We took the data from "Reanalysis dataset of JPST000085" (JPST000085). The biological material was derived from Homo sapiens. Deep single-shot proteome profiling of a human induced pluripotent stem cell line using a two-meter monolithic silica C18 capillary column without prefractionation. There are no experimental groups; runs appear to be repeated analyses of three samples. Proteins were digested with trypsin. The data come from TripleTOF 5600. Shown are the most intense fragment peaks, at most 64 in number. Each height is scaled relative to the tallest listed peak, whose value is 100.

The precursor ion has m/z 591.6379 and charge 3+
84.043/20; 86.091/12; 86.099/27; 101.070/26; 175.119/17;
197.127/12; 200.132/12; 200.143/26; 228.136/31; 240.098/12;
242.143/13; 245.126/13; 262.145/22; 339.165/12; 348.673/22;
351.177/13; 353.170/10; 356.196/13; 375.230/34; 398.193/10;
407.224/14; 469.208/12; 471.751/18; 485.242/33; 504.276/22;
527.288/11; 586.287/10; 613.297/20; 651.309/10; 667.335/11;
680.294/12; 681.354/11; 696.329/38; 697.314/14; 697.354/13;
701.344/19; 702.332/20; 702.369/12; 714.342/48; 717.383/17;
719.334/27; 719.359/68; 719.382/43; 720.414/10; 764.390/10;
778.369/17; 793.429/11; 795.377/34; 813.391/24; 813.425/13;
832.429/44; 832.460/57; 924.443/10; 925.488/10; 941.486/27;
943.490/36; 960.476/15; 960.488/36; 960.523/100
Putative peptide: NLQEQTVQLQSELSR (prob. 99%)
Calculated mass: 1771.9064 Da | Error: -8.2 ppm | Explained intensity: 58% | Backbone bonds with an ion: 11 of 14 | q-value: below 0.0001 | Protein: Nucleoprotein TPR (TPR, P12270) | Precursor neutral mass: 1771.892 Da
Fragment matches: 86.099 is immonium L/I, 101.070 is immonium Q, 175.119 is y1, 200.143 is a2, 228.136 is b2, 245.126 is y2-NH3, 339.165 is b3-NH3, 351.177 is y6-H2O++, 356.196 is b3, 375.230 is y3, 471.751 is y8-H2O++, 485.242 is b4, 504.276 is y4, 613.297 is b5, 696.329 is b6-H2O, 697.314 is b6-NH3, 701.344 is y6-H2O, 702.332 is y6-NH3, 714.342 is b6, 719.359 is y6, 764.390 is y13-H2O++, 813.425 is b7, 832.460 is y7, 924.443 is b8-NH3, 941.486 is b8, 943.490 is y8-NH3, 960.523 is y8